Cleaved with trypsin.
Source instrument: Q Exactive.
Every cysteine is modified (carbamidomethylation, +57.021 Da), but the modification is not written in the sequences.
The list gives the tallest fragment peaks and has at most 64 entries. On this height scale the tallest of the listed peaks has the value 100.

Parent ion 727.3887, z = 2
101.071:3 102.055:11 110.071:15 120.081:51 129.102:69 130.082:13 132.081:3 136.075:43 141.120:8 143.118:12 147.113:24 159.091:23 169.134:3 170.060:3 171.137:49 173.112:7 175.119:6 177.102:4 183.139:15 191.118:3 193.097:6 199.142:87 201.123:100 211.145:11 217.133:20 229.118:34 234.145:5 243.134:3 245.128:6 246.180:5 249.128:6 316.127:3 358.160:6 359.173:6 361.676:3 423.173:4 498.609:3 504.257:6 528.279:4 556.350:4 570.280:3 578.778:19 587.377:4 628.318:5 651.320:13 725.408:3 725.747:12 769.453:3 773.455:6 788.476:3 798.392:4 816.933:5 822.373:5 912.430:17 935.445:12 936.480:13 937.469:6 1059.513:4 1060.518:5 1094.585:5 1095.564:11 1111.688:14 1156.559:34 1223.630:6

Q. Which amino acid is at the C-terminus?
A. That is arginine (R).

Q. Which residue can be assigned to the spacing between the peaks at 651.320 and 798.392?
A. The interval measures 147.072 and matches phenylalanine (F), residue mass 147.068.

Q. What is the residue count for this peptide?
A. Number of residues: 12.

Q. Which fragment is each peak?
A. 120.08 F immonium; 175.12 y(1); 199.14 b(2); 504.26 y(4); 570.28 y(9)-NH3^2; 578.78 y(9)^2; 628.32 y(10)^2; 651.32 y(5); 798.39 y(6); 912.43 y(7); 1059.51 y(8); 1060.52 y(8) isotope; 1156.56 y(9)

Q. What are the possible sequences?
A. VVVPFNFFTPMR - very high

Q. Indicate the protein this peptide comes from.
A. 2-hydroxyacyl-CoA lyase (GSMUA_297910.1, A0A804HTZ1, Musa acuminata), residues 369 to 380.